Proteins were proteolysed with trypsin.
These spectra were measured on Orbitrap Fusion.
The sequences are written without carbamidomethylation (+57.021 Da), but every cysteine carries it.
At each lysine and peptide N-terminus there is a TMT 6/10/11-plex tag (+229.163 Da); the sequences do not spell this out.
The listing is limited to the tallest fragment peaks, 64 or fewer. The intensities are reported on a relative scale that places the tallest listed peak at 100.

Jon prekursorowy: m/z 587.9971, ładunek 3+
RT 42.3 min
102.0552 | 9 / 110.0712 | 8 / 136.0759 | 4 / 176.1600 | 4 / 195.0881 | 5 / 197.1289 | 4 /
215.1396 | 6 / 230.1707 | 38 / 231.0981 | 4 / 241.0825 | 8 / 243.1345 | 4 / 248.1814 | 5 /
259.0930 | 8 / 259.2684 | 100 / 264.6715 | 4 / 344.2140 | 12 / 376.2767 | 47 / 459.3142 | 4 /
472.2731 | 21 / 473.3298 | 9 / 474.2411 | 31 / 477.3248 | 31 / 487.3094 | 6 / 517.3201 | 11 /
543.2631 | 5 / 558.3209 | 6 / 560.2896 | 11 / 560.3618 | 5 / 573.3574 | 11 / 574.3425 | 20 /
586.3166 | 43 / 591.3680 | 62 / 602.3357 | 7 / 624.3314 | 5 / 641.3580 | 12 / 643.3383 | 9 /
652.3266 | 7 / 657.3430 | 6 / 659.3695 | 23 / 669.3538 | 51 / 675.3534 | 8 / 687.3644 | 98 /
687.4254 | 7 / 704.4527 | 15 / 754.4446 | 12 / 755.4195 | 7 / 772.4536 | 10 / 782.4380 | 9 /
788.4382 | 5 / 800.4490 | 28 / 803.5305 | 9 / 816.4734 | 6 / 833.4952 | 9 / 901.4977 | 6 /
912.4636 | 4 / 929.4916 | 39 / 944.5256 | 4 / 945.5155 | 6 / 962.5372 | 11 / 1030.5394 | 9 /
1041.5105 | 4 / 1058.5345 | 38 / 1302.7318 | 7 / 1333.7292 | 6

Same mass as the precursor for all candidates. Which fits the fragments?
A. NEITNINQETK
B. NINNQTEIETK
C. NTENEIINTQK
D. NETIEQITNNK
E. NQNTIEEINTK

(E)
Count the b and y ions that match: 3 for A, 3 for B, 3 for C, 2 for D and 13 for E.

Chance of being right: 0.99
Matched peaks: [(376.28, "y1 +K"), (477.32, "y2 +T"), (591.37, "y3 +N"), (704.45, "y4 +I"), (833.50, "y5 +E"), (962.54, "y6 +E"), (344.21, "b1 +N"), (472.27, "b2 +Q"), (586.32, "b3 +N"), (687.36, "b4 +T"), (800.45, "b5 +I"), (929.49, "b6 +E"), (1058.53, "b7 +E"), (459.31, "y2-18"), (573.36, "y3-18"), (574.34, "y3-17"), (687.43, "y4-17"), (816.47, "y5-17"), (944.53, "y6-18"), (945.52, "y6-17"), (669.35, "b4-18"), (782.44, "b5-18"), (912.46, "b6-17"), (1041.51, "b7-17"), (558.32, "a3"), (659.37, "a4"), (772.45, "a5"), (901.50, "a6"), (1030.54, "a7"), (197.13, "int(TI-18)"), (215.14, "int(TI)"), (231.10, "int(EE-28)"), (241.08, "int(EE-18)"), (243.13, "int(IE)"), (259.09, "int(EE)"), (102.06, "imm E"), (230.17, "tag ion")]